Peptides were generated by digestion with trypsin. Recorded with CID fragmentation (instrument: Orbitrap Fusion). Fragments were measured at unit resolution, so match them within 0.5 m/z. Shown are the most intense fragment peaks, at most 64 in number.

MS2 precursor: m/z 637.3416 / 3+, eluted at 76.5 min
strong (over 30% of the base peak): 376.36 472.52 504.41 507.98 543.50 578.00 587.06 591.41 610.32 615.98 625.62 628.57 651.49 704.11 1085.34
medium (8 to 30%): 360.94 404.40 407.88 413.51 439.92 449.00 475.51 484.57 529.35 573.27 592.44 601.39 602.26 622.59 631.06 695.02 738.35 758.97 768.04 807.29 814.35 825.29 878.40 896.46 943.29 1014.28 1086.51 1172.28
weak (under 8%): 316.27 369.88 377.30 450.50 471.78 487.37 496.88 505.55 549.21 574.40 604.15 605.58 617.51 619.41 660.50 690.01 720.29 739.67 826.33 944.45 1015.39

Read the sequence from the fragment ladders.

The precursor is at m/z 637.3416, its charge is 3+, and its neutral mass is 1909.003 Da.

y ladder from the C-terminus, baseline water + proton = 19.018:
y1 376.36: +357.34 = K(+229.16)
y2 504.41: +128.05 = Q
y3 591.41: +87.00 = S
y4 738.35: +146.94 = perhaps F, or M(+15.99)
y5 825.29: +86.94 = S
y6 896.46: +71.17 = A
Step from the final y ion to the whole peptide (MH+): 1013.55 = a gap, left open

Reading the b ions from the N-terminus, with a proton (1.007) as the start:
b? 529.35: +528.34 = a gap that may be L/I + W, after taking off the terminal +229.16 (this step gives no order)
b? 628.57: +99.22 = V
b? 814.35: +185.78 = W
b? 943.29: +128.94 = E
b? 1085.34: +142.05 = perhaps A + A

Given the precursor mass, the b ion at 943.29 and the y ion at 896.46 break bonds that are 71.27 apart: A

These singly charged ions give only part of the sequence: <gap 528.34>VWEAAS<gap 146.94>SQK[+229.1629].

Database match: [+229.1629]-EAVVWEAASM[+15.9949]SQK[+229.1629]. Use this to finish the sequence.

528.34 = [+229.1629]-EAV (calculated 528.311)
146.94 = M[+15.9949] (calculated 147.035)
The peptide's calculated mass is 1909.002 Da.

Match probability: 99%
Peak annotations: 369.88 y4(2+), 376.36 y1, 377.30 y1 isotope, 407.88 b5(2+), 413.51 y5(2+), 439.92 y6-H2O(2+), 449.00 y6(2+), 472.52 b6(2+), 484.57 y7(2+), 487.37 y2-NH3, 504.41 y2, 505.55 y2 isotope, 507.98 b7(2+), 529.35 b3, 543.50 b8(2+), 573.27 y3-H2O, 574.40 y3-H2O isotope, 578.00 b9-H2O(2+), 587.06 b9(2+), 591.41 y3, 592.44 y3 isotope, 610.32 b4-H2O, 628.57 b4, 651.49 b10-H2O(2+), 660.50 b10(2+), 695.02 b11-H2O(2+), 704.11 b11(2+), 720.29 y4-H2O, 738.35 y4, 758.97 b12-H2O(2+), 807.29 y5-H2O, 814.35 b5, 825.29 y5, 826.33 y5 isotope, 896.46 y6, 943.29 b6, 944.45 b6 isotope, 1085.34 b8, 1086.51 b8 isotope